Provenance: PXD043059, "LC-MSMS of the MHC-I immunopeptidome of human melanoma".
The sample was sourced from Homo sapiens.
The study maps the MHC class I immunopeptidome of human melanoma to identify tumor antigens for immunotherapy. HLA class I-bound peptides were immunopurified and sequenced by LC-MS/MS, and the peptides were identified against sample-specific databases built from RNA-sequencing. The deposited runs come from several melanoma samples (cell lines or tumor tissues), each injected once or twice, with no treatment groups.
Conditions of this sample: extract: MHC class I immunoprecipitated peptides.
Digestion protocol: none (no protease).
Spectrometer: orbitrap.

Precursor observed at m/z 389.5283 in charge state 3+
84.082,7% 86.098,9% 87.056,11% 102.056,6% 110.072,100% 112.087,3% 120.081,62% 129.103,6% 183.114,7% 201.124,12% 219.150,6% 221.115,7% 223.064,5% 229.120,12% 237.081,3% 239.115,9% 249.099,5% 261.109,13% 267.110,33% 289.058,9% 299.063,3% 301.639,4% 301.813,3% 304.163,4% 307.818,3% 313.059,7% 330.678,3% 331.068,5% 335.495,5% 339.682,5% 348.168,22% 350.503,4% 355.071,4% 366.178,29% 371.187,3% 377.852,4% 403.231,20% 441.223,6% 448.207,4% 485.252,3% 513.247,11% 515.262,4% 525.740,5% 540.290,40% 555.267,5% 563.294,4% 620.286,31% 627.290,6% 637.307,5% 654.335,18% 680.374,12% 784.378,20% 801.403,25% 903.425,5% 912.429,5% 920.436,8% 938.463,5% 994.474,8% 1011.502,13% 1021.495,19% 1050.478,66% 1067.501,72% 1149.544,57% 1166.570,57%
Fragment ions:
* 403.231 = y3 +REV
* 540.290 = y4 +H
* 654.335 = y5 +N
* 801.403 = y6 +F
* 515.262 = y8++ +EV
* 267.110 = b2 +HE
* 366.178 = b3 +V
* 513.247 = b4 +F
* 627.290 = b5 +N
* 229.120 = y2-H2O
* 637.307 = y5-NH3
* 784.378 = y6-NH3
* 1011.502 = y8-H2O
* 249.099 = b2-H2O
* 348.168 = b3-H2O
* 903.425 = b7-NH3
* 239.115 = a2
* 485.252 = a4
* 1166.570 = precursor
* 87.056 = imm N
* 102.056 = imm E
* 110.072 = imm H
* 112.087 = imm R-NH3
* 120.081 = imm F
Potential peptides:
  HEVFNHREV	0.99
Elemental formula: C51H75N17O15; Share of listed intensity explained: 54%; Cleavages seen: 6 of 8; Source protein: Quinone oxidoreductase (CRYZ, Q08257); Position in protein: 195-203; Organism: Homo sapiens; Measured neutral mass: 1165.563 Da; Stretches of unproven order: R7-V9